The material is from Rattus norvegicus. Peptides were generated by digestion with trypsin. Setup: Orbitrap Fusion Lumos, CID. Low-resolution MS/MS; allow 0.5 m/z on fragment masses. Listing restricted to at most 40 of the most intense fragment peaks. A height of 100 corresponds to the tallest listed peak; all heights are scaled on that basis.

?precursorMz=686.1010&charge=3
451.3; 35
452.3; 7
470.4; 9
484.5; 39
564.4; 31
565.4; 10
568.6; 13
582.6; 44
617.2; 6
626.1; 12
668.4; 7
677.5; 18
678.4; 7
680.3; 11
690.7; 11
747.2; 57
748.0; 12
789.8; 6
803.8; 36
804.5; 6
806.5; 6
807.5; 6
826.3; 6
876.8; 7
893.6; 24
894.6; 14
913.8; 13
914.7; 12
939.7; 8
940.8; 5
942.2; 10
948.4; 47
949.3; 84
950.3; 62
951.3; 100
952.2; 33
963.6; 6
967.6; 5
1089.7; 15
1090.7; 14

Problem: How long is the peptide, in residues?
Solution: Its length is 10 residues.

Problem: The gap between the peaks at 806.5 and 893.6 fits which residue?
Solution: Gap 87.1: serine (S), residue mass 87.0.

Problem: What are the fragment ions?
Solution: y1 at 451.3, y2 at 564.4, y3 at 677.5, y4 at 806.5, y5 at 893.6, y7 at 1089.7, y9(2+) at 826.3, b3 at 967.6, b3(2+) at 484.5, b5(2+) at 582.6, b6(2+) at 626.1, b7(2+) at 690.7, b8(2+) at 747.2, b9(2+) at 803.8, a3 at 939.7, p-H2O(3+) at 680.3, y1 13C at 452.3, y2 13C at 565.4, y3 13C at 678.4, y5 13C at 894.6

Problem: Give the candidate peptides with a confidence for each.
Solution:
1. (tmtpro)-TK(tmtpro)EPVSELLK(tmtpro), confident, 99%